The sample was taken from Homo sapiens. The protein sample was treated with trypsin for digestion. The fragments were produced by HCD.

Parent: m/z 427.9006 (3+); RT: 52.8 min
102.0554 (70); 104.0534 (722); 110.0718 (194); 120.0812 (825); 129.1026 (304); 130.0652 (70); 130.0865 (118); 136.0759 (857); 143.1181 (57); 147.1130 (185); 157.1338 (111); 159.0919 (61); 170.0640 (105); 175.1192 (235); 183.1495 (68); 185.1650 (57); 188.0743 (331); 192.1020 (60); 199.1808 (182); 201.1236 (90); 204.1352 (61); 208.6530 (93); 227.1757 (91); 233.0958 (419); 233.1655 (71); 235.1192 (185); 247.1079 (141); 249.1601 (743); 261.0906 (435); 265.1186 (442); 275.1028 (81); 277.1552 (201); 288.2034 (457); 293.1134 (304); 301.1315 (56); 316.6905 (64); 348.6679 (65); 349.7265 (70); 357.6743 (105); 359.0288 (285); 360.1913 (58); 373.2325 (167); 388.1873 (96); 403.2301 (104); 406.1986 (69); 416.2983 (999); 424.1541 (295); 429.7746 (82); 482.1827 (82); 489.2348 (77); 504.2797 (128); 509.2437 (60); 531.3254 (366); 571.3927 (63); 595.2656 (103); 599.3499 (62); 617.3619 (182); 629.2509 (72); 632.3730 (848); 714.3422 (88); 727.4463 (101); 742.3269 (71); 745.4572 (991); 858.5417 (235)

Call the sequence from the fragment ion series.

With a charge of 3+, the precursor at m/z 427.9006 amounts to 1280.680 Da as a neutral molecule.

In the y series, reading runs from the C-terminus and begins at water plus a proton (19.018):
y1 147.1130: +128.0952 = K
y3 416.2983: +269.1853 = possibly L/I + R (order not shown)
y4 531.3254: +115.0271 = D
y5 632.3730: +101.0476 = T
y6 745.4572: +113.0842 = L/I
y7 858.5417: +113.0845 = L/I
Remaining mass between the last y ion and MH+: 423.15 = residues left unassigned

b ladder, read from the N-terminal end, beginning with a proton (1.007):
b2 261.0906: +260.0833 = possibly E + M (order not shown)
b3 424.1541: +163.0635 = Y

What the steps support is {260.0833}YLLTD{269.1853}K; they leave the rest open. L = Leu or Ile.

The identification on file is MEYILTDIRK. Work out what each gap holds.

Gap 260.0833 -> ME (260.083)
Gap 269.1853 -> IR (269.185)
Total: 1280.680 Da calculated, 1280.680 Da from the precursor.

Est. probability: 0.99
Labelled peaks:
ion	m/z
immonium E	102.0554
immonium M	104.0534
y(1)-H2O+	129.1026
y(1)-NH3+	130.0865
immonium Y	136.0759
y(1)+	147.1130
internal-IL-CO	199.1808
y(3)++	208.6530
internal-IL	227.1757
a(2)+	233.0958
internal-YI-CO	249.1601
b(2)+	261.0906
internal-EY-CO	265.1186
internal-EY-H2O	275.1028
internal-YI	277.1552
internal-EY	293.1134
y(5)++	316.6905
y(6)++	373.2325
internal-EYI-H2O	388.1873
internal-EYI	406.1986
y(3)+	416.2983
b(3)+	424.1541
y(7)++	429.7746
y(4)+	531.3254
y(5)+	632.3730
y(6)-H2O+	727.4463
y(6)+	745.4572
y(7)+	858.5417